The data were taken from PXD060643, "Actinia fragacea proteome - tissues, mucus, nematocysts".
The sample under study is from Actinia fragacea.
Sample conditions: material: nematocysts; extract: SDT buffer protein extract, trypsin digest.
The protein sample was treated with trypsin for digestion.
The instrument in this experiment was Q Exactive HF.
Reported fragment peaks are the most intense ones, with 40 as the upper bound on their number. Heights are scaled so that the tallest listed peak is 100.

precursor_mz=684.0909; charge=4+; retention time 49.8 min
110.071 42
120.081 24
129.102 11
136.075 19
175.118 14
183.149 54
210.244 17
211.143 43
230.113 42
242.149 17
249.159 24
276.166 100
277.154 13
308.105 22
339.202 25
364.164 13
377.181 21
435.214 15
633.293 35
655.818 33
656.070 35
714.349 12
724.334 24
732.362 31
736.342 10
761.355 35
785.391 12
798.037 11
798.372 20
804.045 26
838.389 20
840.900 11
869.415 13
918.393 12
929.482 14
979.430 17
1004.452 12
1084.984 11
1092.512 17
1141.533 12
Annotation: y1 +R at 175.118 | y2 +T at 276.166 | y5 +NQD at 633.293 | y6 +V at 732.362 | y7 +H at 869.415 | y7(2+) at 435.214 | y19(2+) at 1084.984 | y20(2+) +I at 1141.533 | y20(3+) at 761.355 | y21(3+) +Q at 804.045 | y23(4+) +PL at 655.818 | b2 +LP at 211.143 | b15(2+) at 840.900 | y6-H2O at 714.349 | a2 at 183.149 | internal LQ at 242.149 | internal PLQ at 339.202 | imm H at 110.071 | y23(4+) M+1 at 656.070
Top hit: LPLQIEDASRPDTDELAHVNQDTR 0.90
Modified residues: none
Formula: C114H185N35O43
Calculated mass: 2732.3365 Da
Intensity explained: 60%
From protein: Aspartate--tRNA ligase, cytoplasmic (LOC116299569, A0A6P8IAA1)